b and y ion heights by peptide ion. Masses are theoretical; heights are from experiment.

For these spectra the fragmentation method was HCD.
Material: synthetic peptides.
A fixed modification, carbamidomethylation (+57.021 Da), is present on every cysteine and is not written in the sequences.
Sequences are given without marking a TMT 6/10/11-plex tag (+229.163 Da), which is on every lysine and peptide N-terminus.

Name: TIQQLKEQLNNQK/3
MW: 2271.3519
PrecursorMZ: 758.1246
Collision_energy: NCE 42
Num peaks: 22
331.218 999 b1
376.276 749 y1
444.302 509 b2
504.334 290 y2
572.361 529 b3
585.884 180 b6++
618.377 260 y3
650.405 140 b7++
700.419 599 b4
714.435 220 b8++
732.420 300 y4
770.977 30 b9++
813.503 220 b5
827.998 50 b10++
845.504 160 y5
851.007 50 y10++
885.020 50 b11++
949.049 30 b12++
971.578 40 y12++
973.563 90 y6
1102.605 100 y7
1170.761 30 b6

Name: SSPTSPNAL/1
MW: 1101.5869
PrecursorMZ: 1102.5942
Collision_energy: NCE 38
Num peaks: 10
317.202 619 b1
404.234 999 b2
414.235 290 y4
501.267 90 y5
602.335 579 b4
689.367 619 b5
699.367 60 y7
786.399 30 y8
900.462 200 b7
971.500 180 b8

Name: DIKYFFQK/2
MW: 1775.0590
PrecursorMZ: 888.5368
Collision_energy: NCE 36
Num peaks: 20
345.197 290 b1
376.276 340 y1
458.281 100 b2
489.805 20 b4++
504.334 190 y2
563.339 40 b5++
636.873 40 b6++
651.403 230 y3
659.900 140 y6++
700.903 80 b7++
716.442 999 y7++
798.471 230 y4
815.539 340 b3
961.534 300 y5
978.602 260 b4
1125.671 220 b5
1272.739 160 b6
1318.792 130 y6
1400.798 160 b7
1431.876 90 y7

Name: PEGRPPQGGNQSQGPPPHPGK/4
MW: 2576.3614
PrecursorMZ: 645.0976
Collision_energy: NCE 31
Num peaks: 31
265.679 150 y3++
334.208 10 y4++
335.198 20 b4++
376.276 50 y1
382.734 10 y5++
431.261 120 y6++
433.297 80 y2
456.266 20 b2
479.787 190 y7++
496.280 20 b7++
508.298 90 y8++
524.790 10 b8++
530.350 999 y3
572.327 20 y9++
610.323 40 b10++
615.843 20 y10++
637.001 20 y17+++
667.409 80 y4
674.352 559 b11++
683.347 589 b18+++
708.042 30 y19+++
717.868 100 b12++
764.462 170 y5
781.897 140 b13++
810.408 899 b14++
858.934 130 b15++
861.514 150 y6
907.461 20 b16++
954.997 20 y17++
958.567 20 y7
1024.517 110 b18++

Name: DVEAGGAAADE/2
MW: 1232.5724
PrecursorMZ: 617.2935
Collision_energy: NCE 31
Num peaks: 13
148.060 290 y1
263.087 659 y2
334.124 110 y3
405.162 60 y4
444.266 50 b2
573.308 200 b3
644.345 160 b4
701.367 110 b5
758.388 999 b6
829.425 999 b7
900.462 699 b8
971.500 340 b9
1086.526 100 b10